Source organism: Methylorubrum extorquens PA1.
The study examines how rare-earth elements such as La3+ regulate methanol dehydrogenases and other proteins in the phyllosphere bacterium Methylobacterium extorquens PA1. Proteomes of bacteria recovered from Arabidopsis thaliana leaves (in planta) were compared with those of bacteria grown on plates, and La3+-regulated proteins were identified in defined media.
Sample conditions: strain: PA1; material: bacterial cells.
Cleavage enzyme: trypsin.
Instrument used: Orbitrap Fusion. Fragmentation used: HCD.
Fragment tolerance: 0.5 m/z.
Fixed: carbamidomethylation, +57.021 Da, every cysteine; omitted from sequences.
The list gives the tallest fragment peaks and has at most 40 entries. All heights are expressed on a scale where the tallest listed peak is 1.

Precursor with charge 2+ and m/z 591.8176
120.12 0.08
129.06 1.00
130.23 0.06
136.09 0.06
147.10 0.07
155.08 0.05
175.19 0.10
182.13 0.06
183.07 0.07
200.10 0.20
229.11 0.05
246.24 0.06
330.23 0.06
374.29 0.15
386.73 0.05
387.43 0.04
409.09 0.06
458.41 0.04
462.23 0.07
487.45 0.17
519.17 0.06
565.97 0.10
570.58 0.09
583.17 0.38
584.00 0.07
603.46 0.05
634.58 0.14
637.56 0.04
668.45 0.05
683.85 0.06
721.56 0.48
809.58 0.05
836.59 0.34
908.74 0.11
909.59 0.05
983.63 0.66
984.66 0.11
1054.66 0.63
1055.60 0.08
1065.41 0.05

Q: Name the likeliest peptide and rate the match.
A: KAFDSFIGAAR
ID confidence: 0.99

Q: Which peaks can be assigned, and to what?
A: 120.12 imm F | 175.19 y1 | 182.13 b2-H2O | 200.10 b2 | 246.24 y2 | 330.23 b3-NH3 | 374.29 y4 | 462.23 b4 | 487.45 y5 | 583.17 prec-H2O^2+ | 634.58 y6 | 668.45 a6 | 721.56 y7 | 809.58 b7 | 836.59 y8 | 983.63 y9 | 984.66 y9 isotope | 1054.66 y10 | 1055.60 y10 isotope